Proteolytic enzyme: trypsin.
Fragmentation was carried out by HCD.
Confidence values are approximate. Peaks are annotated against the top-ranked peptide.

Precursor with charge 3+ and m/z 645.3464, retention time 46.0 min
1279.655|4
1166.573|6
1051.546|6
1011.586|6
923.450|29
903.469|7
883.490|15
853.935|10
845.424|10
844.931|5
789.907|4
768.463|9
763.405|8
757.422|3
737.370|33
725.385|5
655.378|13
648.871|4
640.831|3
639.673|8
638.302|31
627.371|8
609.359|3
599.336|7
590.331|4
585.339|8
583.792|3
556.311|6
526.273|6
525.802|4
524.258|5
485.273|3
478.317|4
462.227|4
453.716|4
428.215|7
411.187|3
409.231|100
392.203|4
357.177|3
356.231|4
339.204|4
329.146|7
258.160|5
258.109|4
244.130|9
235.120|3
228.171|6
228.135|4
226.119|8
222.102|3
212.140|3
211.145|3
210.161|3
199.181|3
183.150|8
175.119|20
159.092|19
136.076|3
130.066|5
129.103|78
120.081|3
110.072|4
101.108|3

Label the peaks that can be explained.
y1 +R 175.12
y3 +PH 409.23
y4 +D 524.26
y5 +N 638.30
y6 +V 737.37
y7 +W 923.45
y7^2 462.23
y8 +K 1051.55
y8^2 526.27
y9 +D 1166.57
y9^2 583.79
y10 +L 1279.66
y12^2 +AV 725.39
y13^2 +E 789.91
y14^2 +Q 853.94
y15^2 +V 903.47
b2 +KV 228.17
b3 +Q 356.23
b4 +E 485.27
b5 +A 556.31
b6 +V 655.38
b7 +L 768.46
b8 +D 883.49
b9 +K 1011.59
b10^2 +W 599.34
b11^2 +V 648.87
b13^2 +ND 763.41
y3-NH3 392.20
y7-NH3^2 453.72
y14-H2O^2 844.93
y14-NH3^2 845.42
b2-H2O 210.16
b2-NH3 211.15
b3-NH3 339.20
b10-H2O^2 590.33
a1 101.11
precursor-NH3^3 639.67
internal VQ 228.14
internal PH 235.12
internal DK 244.13
internal QE 258.11
internal QEA 329.15
internal VQE 357.18
internal VQEA 428.22
immonium H 110.07
immonium W 159.09

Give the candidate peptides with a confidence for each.
KVQEAVLDKWVNDPHR
Est. probability: 99%
Not ruled out: none found

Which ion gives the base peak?
The peak at m/z 409.231 is the ion y3, which here means the last 3 residues (PHR), charge 1+.